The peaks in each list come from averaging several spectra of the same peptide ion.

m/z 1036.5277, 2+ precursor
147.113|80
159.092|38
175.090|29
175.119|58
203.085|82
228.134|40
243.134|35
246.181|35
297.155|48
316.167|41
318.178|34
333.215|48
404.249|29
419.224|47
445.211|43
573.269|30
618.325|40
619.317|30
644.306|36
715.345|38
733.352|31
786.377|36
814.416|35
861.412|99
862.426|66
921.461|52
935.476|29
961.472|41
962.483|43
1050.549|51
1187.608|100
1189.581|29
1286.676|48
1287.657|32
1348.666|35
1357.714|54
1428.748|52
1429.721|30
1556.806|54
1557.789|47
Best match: AMIEAGAAAVHFE(me)DQLASVK
Assignment confidence: 65%
Other contenders: AMIEAGAAAVHFED(me)QLASVK (prob. 35%)
Protein: Isocitrate lyase (aceA, P0A9G6) | Location: 174-193
Ion assignments under the best match: 147.113 -> y1, 175.090 -> a2, 203.085 -> b2, 243.134 -> internal-IE, 246.181 -> y2, 316.167 -> b3, 333.215 -> y3, 404.249 -> y4, 445.211 -> b4, 573.269 -> b6, 644.306 -> b7, 715.345 -> b8, 786.377 -> b9, 814.416 -> y16(2+), 861.412 -> b17-18(2+), 935.476 -> y18(2+), 1050.549 -> y9, 1187.608 -> y10, 1286.676 -> y11, 1357.714 -> y12, 1428.748 -> y13, 1556.806 -> y15, 1557.789 -> y15+i

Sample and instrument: The origin of the sample is Escherichia coli. Fragmentation was carried out by HCD.